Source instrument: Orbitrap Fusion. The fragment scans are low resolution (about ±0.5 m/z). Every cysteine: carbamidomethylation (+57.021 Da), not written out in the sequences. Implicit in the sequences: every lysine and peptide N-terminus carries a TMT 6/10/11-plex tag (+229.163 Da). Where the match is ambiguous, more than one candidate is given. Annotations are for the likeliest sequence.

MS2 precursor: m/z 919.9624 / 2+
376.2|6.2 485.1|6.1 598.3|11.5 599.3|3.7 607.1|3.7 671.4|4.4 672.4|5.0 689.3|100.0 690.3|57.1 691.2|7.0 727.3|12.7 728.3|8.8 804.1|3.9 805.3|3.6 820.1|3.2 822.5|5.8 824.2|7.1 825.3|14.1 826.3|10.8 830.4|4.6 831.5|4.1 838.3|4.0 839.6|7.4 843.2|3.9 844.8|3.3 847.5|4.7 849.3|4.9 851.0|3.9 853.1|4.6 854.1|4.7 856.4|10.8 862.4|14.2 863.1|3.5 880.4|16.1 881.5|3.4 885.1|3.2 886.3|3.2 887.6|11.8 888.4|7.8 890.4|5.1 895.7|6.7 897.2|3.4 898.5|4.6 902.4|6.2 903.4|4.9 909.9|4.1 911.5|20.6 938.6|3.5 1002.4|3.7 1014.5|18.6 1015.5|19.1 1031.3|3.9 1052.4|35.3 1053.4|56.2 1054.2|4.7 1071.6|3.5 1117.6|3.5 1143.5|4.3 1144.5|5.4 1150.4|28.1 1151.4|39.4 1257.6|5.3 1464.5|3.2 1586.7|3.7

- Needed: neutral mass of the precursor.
  1837.910 Da [(m/z − 1.00728) × 2].

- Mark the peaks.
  {"y1 +K": 376.2, "y4 +PSE": 689.3, "y7 +PLD": 1014.5, "y8 +E": 1143.5, "b5": 825.3, "b8 +PLD": 1150.4, "y4-18": 671.4, "y4-17": 672.4, "b3-98": 485.1, "b4-98": 598.3, "b5-98": 727.3, "b8-98": 1052.4, "b4-98 isotope": 599.3, "y4 isotope": 690.3}

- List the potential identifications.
  GES(ph)IEPLDPSEK
Probability correct: 0.99
Not ruled out: none

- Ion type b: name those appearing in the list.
  b5 and b8.